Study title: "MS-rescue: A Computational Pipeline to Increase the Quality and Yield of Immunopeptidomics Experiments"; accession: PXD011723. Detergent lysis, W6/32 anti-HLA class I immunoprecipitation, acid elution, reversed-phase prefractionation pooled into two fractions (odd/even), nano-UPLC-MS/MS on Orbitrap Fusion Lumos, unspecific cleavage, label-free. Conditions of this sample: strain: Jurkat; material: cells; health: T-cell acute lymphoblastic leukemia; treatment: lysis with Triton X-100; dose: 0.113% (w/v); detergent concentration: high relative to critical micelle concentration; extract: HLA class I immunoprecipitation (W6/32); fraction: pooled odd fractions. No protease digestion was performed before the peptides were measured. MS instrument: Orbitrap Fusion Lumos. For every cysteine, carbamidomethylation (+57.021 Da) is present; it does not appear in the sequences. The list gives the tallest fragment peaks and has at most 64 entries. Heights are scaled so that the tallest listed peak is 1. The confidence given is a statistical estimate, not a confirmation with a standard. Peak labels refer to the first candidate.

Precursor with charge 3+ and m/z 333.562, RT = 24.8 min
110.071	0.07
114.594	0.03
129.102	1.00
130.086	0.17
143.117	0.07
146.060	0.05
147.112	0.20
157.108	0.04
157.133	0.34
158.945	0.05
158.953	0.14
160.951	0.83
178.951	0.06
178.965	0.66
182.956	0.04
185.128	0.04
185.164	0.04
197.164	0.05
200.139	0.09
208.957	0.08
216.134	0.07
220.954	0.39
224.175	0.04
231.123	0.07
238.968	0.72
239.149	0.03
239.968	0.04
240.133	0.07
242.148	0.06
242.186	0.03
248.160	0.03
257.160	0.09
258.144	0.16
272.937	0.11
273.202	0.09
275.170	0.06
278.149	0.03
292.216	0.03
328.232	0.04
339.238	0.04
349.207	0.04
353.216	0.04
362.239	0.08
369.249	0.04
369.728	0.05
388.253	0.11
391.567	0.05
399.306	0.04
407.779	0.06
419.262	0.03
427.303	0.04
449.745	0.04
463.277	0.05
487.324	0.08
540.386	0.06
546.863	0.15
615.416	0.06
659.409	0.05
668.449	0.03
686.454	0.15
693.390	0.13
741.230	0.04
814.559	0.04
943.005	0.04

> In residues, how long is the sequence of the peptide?
9 residues long.

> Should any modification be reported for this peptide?
Nope.

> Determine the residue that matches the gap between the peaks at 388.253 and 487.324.
The gap equals 99.071 and corresponds to valine (V), which has a residue mass of 99.068.

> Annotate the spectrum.
y(1)	147.11
y(2)	275.17
y(3)	388.25
y(4)	487.32
y(5)	615.42
y(6)	686.45
y(7)^2	407.78
b(2)	185.13
y(1)-18	129.10
y(1)-17	130.09
y(2)-18	257.16
y(2)-17	258.14
a(2)	157.13

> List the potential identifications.
ALKAKVIQK 0.99

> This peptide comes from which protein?
Trinucleotide repeat-containing gene 18 protein (TNRC18, O15417), residues 1003 to 1011.

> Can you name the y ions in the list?
y1, y2, y3, y4, y5, y6 and y7.

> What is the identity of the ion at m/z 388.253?
Ion y(3) is the peak at m/z 388.253: the last 3 residues (IQK), charge 1+.